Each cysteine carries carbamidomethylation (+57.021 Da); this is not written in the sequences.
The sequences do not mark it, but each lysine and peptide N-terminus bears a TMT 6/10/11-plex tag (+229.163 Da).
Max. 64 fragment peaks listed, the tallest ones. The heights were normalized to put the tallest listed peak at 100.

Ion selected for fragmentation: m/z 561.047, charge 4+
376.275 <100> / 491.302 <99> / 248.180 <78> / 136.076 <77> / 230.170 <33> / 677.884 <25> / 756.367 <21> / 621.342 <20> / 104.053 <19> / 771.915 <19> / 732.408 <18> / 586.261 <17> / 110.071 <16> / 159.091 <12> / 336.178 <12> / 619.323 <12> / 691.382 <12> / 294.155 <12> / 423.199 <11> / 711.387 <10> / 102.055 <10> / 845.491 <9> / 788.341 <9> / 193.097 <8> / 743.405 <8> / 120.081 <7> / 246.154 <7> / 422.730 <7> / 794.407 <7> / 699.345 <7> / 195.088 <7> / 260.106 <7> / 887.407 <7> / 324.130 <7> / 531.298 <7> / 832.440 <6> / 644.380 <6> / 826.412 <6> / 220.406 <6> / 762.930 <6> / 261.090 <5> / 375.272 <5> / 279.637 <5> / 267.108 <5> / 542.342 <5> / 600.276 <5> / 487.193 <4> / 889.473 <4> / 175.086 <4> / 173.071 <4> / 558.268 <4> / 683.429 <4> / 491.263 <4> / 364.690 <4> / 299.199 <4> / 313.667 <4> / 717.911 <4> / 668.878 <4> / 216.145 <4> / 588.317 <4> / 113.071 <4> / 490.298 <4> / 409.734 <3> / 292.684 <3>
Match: VGHEYLGMLSVDGYDK - very likely
Mods: only the fixed ones; Elemental formula: C95[13C]8H159N21[15N]2O30S; Calculated mass: 2240.1553 Da; Explained intensity: 46%; Protein match: Sulfurtransferase TusA family protein (DQK91_16360, A0A6P1ZDI1); Protein positions: 62-77; Observed mass: 2240.159 Da
Ions assigned: 102.055 is imm. E, 104.053 is imm. M, 110.071 is imm. H, 136.076 is imm. Y, 230.170 is whole tag, 246.154 is y2++, 324.130 is internal GHE, 376.275 is y1+, 487.193 is internal GHEY, 491.302 is y2+, 711.387 is y4+, 794.407 is b13++, 826.412 is y5+

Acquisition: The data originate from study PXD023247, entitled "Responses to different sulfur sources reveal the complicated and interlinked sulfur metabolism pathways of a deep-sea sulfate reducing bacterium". Organism(s): Oceanidesulfovibrio marinus. Digestion was done with trypsin. Instrument and fragmentation method: Q Exactive Plus, HCD.